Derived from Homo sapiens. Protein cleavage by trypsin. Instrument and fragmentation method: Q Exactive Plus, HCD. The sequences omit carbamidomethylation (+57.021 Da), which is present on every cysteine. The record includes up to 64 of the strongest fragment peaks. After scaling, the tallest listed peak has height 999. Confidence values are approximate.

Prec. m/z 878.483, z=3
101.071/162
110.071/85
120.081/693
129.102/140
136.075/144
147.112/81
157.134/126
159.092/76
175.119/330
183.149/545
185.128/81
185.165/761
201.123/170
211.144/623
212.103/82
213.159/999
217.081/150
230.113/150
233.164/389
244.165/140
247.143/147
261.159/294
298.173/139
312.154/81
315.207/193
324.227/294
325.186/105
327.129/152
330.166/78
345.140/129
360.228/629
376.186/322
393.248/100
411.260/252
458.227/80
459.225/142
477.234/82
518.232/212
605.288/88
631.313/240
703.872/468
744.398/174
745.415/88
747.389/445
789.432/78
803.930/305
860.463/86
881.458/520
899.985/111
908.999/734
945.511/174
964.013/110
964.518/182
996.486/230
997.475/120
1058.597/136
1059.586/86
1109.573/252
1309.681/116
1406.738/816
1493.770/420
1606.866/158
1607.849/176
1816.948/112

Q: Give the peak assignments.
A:
| m/z | ion |
|---|---|
| 175.119 | y1 |
| 518.232 | y4 |
| 631.313 | y5 |
| 744.398 | y6 |
| 881.458 | y7 |
| 996.486 | y8 |
| 1109.573 | y9 |
| 1309.681 | y11 |
| 1406.738 | y12 |
| 703.872 | y12 2+ |
| 1493.770 | y13 |
| 747.389 | y13 2+ |
| 1606.866 | y14 |
| 803.930 | y14 2+ |
| 908.999 | y16 2+ |
| 213.159 | b2 |
| 360.228 | b3 |
| 1058.597 | b19 2+ |
| 899.985 | y16-H2O 2+ |
| 964.518 | y17-NH3 2+ |
| 185.165 | a2 |
| 183.149 | int. PI-CO |
| 201.123 | int. LS |
| 211.144 | int. PI |
| 212.103 | int. TQ-H2O |
| 217.081 | int. DT |
| 230.113 | int. TQ |
| 233.164 | int. FL-CO |
| 247.143 | int. VF |
| 261.159 | int. FL |
| 312.154 | int. LDT-H2O |
| 324.227 | int. PIL |
| 327.129 | int. DTQ-H2O |
| 330.166 | int. LDT |
| 345.140 | int. DTQ |
| 376.186 | int. FLD |
| 411.260 | int. PILS |
| 458.227 | int. LDTQ |
| 477.234 | int. FLDT |
| 101.071 | Imm-Q |
| 110.071 | Imm-H |
| 120.081 | Imm-F |

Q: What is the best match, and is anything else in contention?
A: IVFLDTQPILSPSILDHLINNDR, 0.99

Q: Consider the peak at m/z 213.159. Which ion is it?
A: The ion observed at m/z 213.159 is b2. It represents the first 2 residues (IV), charge 1+.

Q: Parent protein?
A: Nonsense-mediated mRNA decay factor SMG9 (SMG9, Q9H0W8), residues 265 to 287.

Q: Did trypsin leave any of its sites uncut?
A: No, none.

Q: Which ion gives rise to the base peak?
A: The ion at m/z 213.159 is b2, corresponding to the first 2 residues (IV), charge 1+.